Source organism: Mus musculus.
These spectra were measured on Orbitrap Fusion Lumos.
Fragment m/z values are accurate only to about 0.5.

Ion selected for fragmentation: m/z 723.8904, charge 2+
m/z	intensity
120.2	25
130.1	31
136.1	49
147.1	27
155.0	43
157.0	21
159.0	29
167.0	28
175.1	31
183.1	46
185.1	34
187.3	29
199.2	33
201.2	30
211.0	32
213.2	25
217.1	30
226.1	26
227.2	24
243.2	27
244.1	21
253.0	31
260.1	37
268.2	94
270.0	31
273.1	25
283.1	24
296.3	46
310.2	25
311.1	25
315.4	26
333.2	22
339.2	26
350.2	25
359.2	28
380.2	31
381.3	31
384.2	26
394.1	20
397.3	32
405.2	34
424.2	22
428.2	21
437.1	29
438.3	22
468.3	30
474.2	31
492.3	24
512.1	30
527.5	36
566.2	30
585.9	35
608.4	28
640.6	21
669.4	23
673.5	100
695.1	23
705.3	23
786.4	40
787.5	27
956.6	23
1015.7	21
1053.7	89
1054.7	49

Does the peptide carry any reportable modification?
Yes; phosphorylation on S2.

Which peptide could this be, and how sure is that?
1. LS(+79.97)LPGLLSQVSPR [almost certain]

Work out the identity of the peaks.
175.1 = y1 | 359.2 = y3 | 673.5 = y6 | 786.4 = y7 | 956.6 = y9 | 1053.7 = y10 | 527.5 = y10^2 | 394.1 = b3 | 157.0 = y1-H2O | 183.1 = b2-H3PO4 | 296.3 = b3-H3PO4 | 253.0 = a2 | 1054.7 = y10 M+1

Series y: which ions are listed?
y1, y3, y6, y7, y9 and y10.

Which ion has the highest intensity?
m/z 673.5, ion y6, the last 6 residues (SQVSPR), charge 1+.